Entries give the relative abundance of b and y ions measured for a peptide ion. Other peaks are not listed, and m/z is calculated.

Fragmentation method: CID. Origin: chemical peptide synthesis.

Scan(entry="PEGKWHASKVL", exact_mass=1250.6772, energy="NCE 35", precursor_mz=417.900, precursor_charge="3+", productMz=[132.102,227.103,231.170,259.171,284.124,299.653,327.700,359.265,368.182,403.701,412.219,446.297,447.217,484.787,511.264,513.298,517.334,560.799,577.819,598.298,654.393,735.357,806.394,840.473,893.426], RelativeIntensity=[11,23,10,6,2,4,17,14,100,26,2,11,20,11,58,90,30,72,54,7,6,2,2,4,1], ion=["y1","b2","y2","y5++","b3","b5++","y6++","y3","b6++","b7++","b4","y4","b8++","y8++","b9++","y9++","y5","b10++","y10++","b5","y6","b6","b7","y7","b8"])

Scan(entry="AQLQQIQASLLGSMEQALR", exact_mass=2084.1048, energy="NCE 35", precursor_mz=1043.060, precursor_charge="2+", productMz=[359.240,441.246,487.299,569.304,616.341,682.388,747.382,810.447,834.414,881.484,886.970,891.435,943.512,968.516,1004.519,1081.600,1117.603,1194.684,1204.635,1251.706,1275.673,1338.738,1403.731,1469.778,1516.815,1598.821,1644.874,1726.879,1772.932,1797.916,1911.000], RelativeIntensity=[3,2,6,4,10,12,14,6,24,12,2,100,8,6,44,12,20,32,45,9,32,5,40,2,13,3,8,3,1,2,5], ion=["y3","b4","y4","b5","y5","b6","y6","b7","y7","b8","y16++","y8","y17++","b9","y9","b10","y10","b11","y11","b12","y12","b13","y13","b14","y14","b15","y15","b16","y16","b17","b18"])

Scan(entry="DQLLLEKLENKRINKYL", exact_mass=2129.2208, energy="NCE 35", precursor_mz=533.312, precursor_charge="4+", productMz=[244.093,357.177,516.635,524.817,554.330,589.338,592.024,629.719,645.880,667.049,774.449,797.470,830.991], RelativeIntensity=[6,2,3,15,16,1,36,100,2,4,1,1,1], ion=["b2","b3","y12+++","y8++","y13+++","y9++","y14+++","y15+++","y10++","b16+++","y12++","b13++","y13++"])

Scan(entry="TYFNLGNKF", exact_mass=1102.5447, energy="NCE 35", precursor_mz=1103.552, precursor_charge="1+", productMz=[408.224,412.187,465.246,526.230,578.330,639.314,692.373,696.335,810.378,839.441,938.473,1002.504], RelativeIntensity=[11,2,55,19,55,77,78,11,30,100,52,5], ion=["y3","b3","y4","b4","y5","b5","y6","b6","b7","y7","b8","y8"])